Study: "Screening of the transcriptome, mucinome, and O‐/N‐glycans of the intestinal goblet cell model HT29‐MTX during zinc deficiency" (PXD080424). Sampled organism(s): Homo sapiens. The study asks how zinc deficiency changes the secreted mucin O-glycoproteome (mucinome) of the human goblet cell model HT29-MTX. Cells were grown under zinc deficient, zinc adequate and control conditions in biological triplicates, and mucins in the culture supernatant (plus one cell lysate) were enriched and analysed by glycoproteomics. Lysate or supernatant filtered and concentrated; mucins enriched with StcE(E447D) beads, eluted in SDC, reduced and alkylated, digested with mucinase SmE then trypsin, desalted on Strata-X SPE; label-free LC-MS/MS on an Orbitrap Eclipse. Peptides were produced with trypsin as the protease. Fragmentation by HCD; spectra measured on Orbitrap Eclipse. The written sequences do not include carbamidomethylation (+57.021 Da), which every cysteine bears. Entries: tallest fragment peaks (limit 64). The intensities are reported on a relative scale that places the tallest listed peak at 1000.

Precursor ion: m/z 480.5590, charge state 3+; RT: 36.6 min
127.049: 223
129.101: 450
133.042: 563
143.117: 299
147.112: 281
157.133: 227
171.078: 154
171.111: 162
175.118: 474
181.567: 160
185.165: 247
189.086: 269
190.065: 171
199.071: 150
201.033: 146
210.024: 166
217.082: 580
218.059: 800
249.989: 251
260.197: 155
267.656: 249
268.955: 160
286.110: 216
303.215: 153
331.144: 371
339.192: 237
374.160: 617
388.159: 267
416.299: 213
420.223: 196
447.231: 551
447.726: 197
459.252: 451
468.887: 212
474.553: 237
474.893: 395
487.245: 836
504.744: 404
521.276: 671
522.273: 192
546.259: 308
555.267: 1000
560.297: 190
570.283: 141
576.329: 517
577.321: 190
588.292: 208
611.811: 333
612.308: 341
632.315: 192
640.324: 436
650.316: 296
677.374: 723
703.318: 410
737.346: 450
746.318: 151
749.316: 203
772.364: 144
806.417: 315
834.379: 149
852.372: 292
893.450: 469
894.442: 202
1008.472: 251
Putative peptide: no reliable match